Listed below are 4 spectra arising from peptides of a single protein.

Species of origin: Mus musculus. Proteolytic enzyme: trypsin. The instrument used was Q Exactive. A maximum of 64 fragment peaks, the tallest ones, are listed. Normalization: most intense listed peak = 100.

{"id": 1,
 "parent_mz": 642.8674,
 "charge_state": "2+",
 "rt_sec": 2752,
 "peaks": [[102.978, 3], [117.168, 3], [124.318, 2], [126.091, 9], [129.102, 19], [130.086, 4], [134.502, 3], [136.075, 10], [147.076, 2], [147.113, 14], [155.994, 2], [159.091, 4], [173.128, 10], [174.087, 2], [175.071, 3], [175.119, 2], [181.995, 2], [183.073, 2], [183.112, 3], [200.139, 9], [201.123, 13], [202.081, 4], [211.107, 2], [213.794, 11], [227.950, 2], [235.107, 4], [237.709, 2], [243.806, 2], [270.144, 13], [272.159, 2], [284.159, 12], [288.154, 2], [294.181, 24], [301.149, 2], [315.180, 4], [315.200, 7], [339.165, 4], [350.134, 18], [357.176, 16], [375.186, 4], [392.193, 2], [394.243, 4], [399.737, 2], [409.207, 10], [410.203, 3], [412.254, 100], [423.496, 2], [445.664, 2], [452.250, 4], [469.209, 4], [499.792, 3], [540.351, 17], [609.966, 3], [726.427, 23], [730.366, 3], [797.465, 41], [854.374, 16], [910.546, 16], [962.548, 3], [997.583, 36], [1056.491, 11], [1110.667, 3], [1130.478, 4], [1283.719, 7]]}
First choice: SSISLAWKPPAK (confidence 0.99)
Fragment annotation: 412.254 y4+, 797.465 y7+, 997.583 y9+, 726.427 y6+, 129.102 y1-H2O+, 540.351 y5+, 910.546 y8+, 357.176 b4-H2O+, 147.113 y1+, 270.144 b3-H2O+, 201.123 y2-NH3+, 200.139 y2-H2O+, 315.200 y3+, 315.180 WK internal, 375.186 b4+, 159.091 imm. W, 130.086 y1-NH3+, 394.243 y4-H2O+, 175.071 b2+, 1110.667 y10+, 288.154 b3+, 272.159 SLA internal, 147.076 a2+

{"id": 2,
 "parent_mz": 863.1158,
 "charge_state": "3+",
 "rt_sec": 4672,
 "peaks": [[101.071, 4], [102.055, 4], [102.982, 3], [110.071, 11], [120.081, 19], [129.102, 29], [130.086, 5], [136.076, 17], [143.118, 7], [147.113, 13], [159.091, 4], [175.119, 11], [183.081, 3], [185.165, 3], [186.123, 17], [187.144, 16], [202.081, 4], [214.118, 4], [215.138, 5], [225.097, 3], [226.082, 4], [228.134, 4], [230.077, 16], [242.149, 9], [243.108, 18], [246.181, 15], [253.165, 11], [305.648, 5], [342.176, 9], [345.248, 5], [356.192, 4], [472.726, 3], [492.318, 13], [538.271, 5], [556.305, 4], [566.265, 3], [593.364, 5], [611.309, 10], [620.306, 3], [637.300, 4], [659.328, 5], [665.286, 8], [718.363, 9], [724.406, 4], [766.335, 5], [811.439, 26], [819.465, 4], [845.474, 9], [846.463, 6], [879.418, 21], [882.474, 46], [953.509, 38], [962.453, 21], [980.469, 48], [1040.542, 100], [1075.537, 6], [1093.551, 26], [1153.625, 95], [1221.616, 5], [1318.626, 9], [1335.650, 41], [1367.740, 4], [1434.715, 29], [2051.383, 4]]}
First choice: NDSGKYTLTIQNVLSAASMTFVVK (confidence 0.99)
Fragment annotation: 1040.542 y10+, 1153.625 y11+, 980.469 b9+, 882.474 y8+, 1335.650 b12+, 953.509 y9+, 1434.715 b13+, 129.102 y1-H2O+, 1093.551 b10+, 811.439 y7+, 879.418 b8+, 962.453 b9-H2O+, 120.081 imm. F, 243.108 QN internal, 136.076 imm. Y, 186.123 GK internal, 230.077 b2+, 187.144 TL-CO internal, 246.181 y2+, 147.113 y1+, 492.318 y4+, 611.309 b11++, 1318.626 b12-NH3+, 342.176 QNV internal, 242.149 IQ internal, 665.286 b6+, 1075.537 b10-H2O+, 593.364 y5+, 1221.616 b11+, 215.138 TL internal, 345.248 y3+, 538.271 b10-H2O++, 659.328 b12-H2O++, 766.335 b7+, 130.086 y1-NH3+, 101.071 imm. Q, 724.406 y6+, 214.118 NV internal, 202.081 a2+, 356.192 IQN internal

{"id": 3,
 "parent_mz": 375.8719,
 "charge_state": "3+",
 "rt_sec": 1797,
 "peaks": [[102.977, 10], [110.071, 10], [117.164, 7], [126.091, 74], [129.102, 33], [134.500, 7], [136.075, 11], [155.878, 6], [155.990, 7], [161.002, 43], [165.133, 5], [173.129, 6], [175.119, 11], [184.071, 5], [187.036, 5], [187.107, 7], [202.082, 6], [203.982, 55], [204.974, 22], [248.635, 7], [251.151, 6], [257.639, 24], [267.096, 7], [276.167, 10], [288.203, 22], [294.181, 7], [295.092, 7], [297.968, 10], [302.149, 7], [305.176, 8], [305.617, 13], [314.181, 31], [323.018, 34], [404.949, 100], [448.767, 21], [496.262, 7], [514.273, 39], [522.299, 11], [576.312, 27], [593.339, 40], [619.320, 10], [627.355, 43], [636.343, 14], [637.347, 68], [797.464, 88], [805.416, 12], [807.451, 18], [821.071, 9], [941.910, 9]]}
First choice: NDVK[+42.0106]LHTTR (confidence 0.99)
Fragment annotation: 797.464 y6+, 126.091 imm. K(ac)-NH3, 627.355 y5+, 514.273 y4+, 314.181 y5++, 257.639 y4++, 448.767 y7++, 175.119 y1+, 522.299 K[+42.0106]LHT internal, 110.071 imm. H, 276.167 y2+, 305.176 y5-H2O++, 496.262 y4-H2O+, 248.635 y4-H2O++, 202.082 a2+

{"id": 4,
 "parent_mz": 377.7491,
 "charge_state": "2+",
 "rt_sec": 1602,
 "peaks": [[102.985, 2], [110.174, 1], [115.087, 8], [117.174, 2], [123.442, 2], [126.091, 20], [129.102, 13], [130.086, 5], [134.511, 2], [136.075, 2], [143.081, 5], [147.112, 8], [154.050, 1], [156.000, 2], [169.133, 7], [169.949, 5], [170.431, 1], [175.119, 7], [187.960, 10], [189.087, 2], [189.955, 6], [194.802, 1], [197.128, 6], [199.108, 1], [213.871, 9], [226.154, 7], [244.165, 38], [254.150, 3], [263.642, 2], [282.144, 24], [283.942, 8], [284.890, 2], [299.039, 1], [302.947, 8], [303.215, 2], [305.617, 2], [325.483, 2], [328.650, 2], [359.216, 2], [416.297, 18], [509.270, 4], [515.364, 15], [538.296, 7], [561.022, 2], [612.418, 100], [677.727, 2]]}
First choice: AAPVIKR (confidence 0.95)
Fragment annotation: 612.418 y5+, 416.297 y3+, 515.364 y4+, 115.087 a2+, 169.133 PV-CO internal, 175.119 y1+, 197.128 PV internal, 143.081 b2+, 303.215 y2+

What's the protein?
Titin (Ttn, A2ASS6).